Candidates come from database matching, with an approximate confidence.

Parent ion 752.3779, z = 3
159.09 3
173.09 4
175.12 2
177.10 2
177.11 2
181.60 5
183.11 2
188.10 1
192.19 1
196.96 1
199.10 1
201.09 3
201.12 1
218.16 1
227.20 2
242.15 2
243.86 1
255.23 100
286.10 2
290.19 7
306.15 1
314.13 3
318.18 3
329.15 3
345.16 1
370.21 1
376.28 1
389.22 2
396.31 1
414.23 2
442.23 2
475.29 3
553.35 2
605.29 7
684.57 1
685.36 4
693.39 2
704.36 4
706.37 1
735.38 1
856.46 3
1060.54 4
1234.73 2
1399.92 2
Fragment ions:
| m/z | ion |
|---|---|
| 475.29 | y4 |
| 693.39 | y6 |
| 856.46 | y7 |
| 1060.54 | y9 |
| 318.18 | b2 |
| 389.22 | b3 |
| 605.29 | b5 |
| 704.36 | b6 |
| 177.10 | a1 |
| 290.19 | a2 |
| 159.09 | immonium W |
Top hit: [Carbamidomethyl]-FIATDVWGTFGFYFASLQK - 40%; alternatively anything else - 60%
Observed mass: 2254.112 Da

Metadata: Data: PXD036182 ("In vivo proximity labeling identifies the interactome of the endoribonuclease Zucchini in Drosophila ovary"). The biological material was derived from Drosophila melanogaster. Experimental condition: material: ovary; extract: streptavidin-enriched biotinylated peptides. The protease here was trypsin. The instrument in this experiment was Orbitrap Eclipse; ions were fragmented by HCD.